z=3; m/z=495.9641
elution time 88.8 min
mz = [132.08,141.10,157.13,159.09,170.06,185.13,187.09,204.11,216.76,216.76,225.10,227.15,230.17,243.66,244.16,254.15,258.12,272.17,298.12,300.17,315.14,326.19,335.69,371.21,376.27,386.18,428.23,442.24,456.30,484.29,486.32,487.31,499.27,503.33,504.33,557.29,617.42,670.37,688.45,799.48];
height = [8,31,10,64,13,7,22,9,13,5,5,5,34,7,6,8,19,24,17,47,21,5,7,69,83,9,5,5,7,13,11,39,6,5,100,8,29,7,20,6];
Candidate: LWAIWQALQK[TMT6plex], 50%; alternatively IWAIWQALQK[TMT6plex], 50%
Fragment matches, taking the likeliest candidate:
376.27	y1+ +K[TMT6plex]
504.33	y2+ +Q
617.42	y3+ +L
688.45	y4+ +A
300.17	b2+ +LW
371.21	b3+ +A
484.29	b4+ +I
670.37	b5+ +W
486.32	y2-H2O+
487.31	y2-NH3+
244.16	y2-NH3++
799.48	y5-NH3+
272.17	a2+
456.30	a4+
157.13	internal AI-CO
185.13	internal AI
258.12	internal WA
315.14	internal WQ
386.18	internal WQA
428.23	internal IWQ
499.27	internal AIWQ
557.29	internal WAIW
159.09	imm. W
230.17	intact tag

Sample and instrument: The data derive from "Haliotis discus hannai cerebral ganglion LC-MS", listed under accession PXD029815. The biological material was derived from Haliotis discus hannai. Sample conditions: run type: fraction series; material: cerebral ganglion; time of day: 00:00 (group D) and 12:00 (group L) mixed in TMT set. The proteins had been digested by trypsin. The measurements used LTQ FT as the mass spectrometer and HCD for fragmentation.